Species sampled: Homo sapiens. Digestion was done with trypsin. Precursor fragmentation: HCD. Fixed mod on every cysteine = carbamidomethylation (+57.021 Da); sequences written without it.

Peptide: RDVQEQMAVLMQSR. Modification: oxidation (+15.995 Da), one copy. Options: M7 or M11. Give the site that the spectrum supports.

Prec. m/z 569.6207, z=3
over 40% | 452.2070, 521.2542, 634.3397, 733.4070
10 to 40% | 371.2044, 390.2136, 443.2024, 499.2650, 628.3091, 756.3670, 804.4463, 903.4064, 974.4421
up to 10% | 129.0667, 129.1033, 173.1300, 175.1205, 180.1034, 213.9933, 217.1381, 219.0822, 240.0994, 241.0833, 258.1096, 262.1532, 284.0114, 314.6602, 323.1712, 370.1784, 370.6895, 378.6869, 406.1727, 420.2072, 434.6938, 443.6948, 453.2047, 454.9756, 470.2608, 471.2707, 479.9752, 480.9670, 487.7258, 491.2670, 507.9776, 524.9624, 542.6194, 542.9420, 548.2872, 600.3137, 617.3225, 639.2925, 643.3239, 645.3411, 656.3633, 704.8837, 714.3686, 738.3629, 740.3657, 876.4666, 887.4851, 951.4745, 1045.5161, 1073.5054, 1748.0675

The modification sits at M7, so the peptide is RDVQEQM(+15.99)AVLMQSR. The assignment to M7 agrees with b7^2 at 452.2070, y5 at 634.3397 and y6 at 733.4070, while the assignment to M11 does not.

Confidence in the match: firm
Fragment ions: 175.1205 is y1 | 262.1532 is y2 | 390.2136 is y3 | 521.2542 is y4 | 634.3397 is y5 | 733.4070 is y6 | 804.4463 is y7 | 951.4745 is y8 | 371.2044 is b3 | 499.2650 is b4 | 628.3091 is b5 | 314.6602 is b5^2 | 756.3670 is b6 | 378.6869 is b6^2 | 903.4064 is b7 | 452.2070 is b7^2 | 974.4421 is b8 | 487.7258 is b8^2 | 1073.5054 is b9 | 887.4851 is y8-CH4SO | 738.3629 is b6-H2O | 370.1784 is b6-NH3^2 | 443.2024 is b7-H2O^2 | 443.6948 is b7-NH3^2 | 471.2707 is a4 | 600.3137 is a5 | 1045.5161 is a9 | 548.2872 is parent-CH4SO^3 | 219.0822 is internal M(+15.99)A | 240.0994 is internal QE-H2O | 258.1096 is internal QE